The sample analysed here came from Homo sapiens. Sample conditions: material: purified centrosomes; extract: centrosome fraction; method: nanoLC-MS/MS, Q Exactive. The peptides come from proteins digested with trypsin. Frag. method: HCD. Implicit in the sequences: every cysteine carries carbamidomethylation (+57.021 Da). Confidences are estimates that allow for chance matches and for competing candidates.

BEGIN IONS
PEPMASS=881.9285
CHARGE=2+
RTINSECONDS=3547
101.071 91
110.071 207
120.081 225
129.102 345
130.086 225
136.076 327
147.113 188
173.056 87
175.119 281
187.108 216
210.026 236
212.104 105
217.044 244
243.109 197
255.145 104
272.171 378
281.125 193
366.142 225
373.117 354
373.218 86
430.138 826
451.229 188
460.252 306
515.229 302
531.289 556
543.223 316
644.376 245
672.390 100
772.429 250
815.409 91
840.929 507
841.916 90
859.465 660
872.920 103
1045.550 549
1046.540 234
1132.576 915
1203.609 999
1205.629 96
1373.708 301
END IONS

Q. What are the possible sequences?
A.
#1 QGGM[Oxidation]GLASWSQLASTPR (0.99)

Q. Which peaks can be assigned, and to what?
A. a1 (101.071) | y1 (175.119) | b3 (243.109) | y2-NH3 (255.145) | y2 (272.171) | b4-NH3 (373.117) | y3 (373.218) | b5-NH3 (430.138) | y4 (460.252) | y5 (531.289) | b6-NH3 (543.223) | y6 (644.376) | y7 (772.429) | y8 (859.465) | parent-H2O^2 (872.920) | y9 (1045.550) | y10 (1132.576) | y11 (1203.609) | y13 (1373.708)

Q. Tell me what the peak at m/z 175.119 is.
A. The annotation at m/z 175.119 is y1, which stands for the last residue (R), charge 1+.